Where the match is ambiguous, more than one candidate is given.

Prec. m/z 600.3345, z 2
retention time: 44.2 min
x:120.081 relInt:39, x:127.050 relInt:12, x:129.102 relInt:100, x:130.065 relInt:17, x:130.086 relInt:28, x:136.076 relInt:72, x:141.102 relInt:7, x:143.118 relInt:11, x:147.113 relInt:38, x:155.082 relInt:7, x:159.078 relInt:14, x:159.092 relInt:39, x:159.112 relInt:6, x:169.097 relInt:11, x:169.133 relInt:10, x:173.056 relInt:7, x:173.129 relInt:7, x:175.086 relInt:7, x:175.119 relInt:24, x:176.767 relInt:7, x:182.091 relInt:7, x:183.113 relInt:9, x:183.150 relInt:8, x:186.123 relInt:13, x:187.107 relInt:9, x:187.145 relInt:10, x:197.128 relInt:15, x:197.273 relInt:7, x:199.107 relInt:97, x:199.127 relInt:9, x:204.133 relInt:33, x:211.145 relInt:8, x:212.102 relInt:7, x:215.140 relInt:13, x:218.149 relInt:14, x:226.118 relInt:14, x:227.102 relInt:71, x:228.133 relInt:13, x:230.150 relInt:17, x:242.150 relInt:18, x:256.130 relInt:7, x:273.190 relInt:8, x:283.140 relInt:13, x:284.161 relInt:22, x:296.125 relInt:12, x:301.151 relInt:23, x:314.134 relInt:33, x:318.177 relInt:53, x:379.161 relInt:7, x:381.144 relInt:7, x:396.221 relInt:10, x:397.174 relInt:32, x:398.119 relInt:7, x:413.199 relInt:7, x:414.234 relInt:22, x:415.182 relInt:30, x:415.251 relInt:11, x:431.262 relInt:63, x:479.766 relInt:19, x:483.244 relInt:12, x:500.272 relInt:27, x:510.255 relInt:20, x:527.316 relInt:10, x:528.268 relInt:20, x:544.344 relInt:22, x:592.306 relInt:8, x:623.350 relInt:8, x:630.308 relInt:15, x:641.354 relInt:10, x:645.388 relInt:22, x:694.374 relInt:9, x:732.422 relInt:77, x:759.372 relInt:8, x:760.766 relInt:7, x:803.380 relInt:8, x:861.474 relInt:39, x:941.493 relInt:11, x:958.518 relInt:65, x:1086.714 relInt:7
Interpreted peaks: 147.113 is y1 +K, 204.133 is y2 +G, 318.177 is y3 +N, 431.262 is y4 +L, 544.344 is y5 +I, 645.388 is y6 +T, 732.422 is y7 +S, 861.474 is y8 +E, 958.518 is y9 +P, 479.766 is y9^2, 242.150 is b3 +GAI, 129.102 is y1-H2O, 130.086 is y1-NH3, 186.123 is y2-H2O, 187.107 is y2-NH3, 301.151 is y3-NH3, 414.234 is y4-NH3, 527.316 is y5-NH3, 941.493 is y9-NH3, 296.125 is internal PES-H2O, 314.134 is internal PES, 415.182 is internal PEST, 528.268 is internal PESTI, 641.354 is internal PESTIL
Candidates, best first:
- GAIPESTILNGK: near certain
Molecular formula: C52H90N14O18; Mass error: -1.1 ppm; Intensity explained: 47%; Stretches of unproven order: G1-I3

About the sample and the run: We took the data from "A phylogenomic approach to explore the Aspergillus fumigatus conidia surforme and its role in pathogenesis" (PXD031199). Experimental condition: material: conidial surface peptides (trypsin shaving); medium: potato dextrose agar. The sample was digested using trypsin. Measurements were performed with Q Exactive HF as the instrument.